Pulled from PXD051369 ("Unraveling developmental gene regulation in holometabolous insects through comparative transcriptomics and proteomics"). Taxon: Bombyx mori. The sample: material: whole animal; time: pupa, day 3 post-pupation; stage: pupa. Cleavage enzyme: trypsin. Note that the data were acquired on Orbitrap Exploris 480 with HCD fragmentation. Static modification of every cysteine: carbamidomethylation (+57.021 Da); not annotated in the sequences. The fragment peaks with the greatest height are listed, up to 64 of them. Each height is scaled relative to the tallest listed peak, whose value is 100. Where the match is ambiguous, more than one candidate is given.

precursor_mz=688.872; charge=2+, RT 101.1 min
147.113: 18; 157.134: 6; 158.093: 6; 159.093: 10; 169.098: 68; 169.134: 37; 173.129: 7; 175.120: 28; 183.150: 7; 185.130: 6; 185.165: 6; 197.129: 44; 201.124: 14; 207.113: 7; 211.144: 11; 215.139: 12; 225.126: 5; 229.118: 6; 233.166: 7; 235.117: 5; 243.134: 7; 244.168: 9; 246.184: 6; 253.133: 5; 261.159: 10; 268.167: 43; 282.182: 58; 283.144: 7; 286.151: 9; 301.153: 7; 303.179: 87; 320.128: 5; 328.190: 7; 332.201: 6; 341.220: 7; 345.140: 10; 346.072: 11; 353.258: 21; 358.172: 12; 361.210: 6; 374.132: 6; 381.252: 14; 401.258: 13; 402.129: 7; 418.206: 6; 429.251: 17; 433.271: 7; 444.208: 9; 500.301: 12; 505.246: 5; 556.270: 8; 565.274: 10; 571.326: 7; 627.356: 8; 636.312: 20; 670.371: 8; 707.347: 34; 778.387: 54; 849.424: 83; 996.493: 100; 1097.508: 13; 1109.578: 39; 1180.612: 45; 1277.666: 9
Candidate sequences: {"VPALFAAAAFDQR": "99%"}
Intensity explained: 74% | Cleavages seen: 12 of 12
Assigned peaks: 157.134 internal-AL-28 | 158.093 y1-17 | 169.098 internal-PA | 169.134 a2 | 175.120 y1 | 185.130 internal-AL | 197.129 b2 | 233.166 internal-LF-28 | 261.159 internal-LF | 268.167 b3 | 282.182 internal-PAL | 286.151 y2-17 | 303.179 y2 | 353.258 a4 | 381.252 b4 | 418.206 y3 | 429.251 internal-PALF | 565.274 y4 | 571.326 internal-PALFAA | 636.312 y5 | 707.347 y6 | 778.387 y7 | 849.424 y8 | 996.493 y9 | 1109.578 y10 | 1180.612 y11 | 1277.666 y12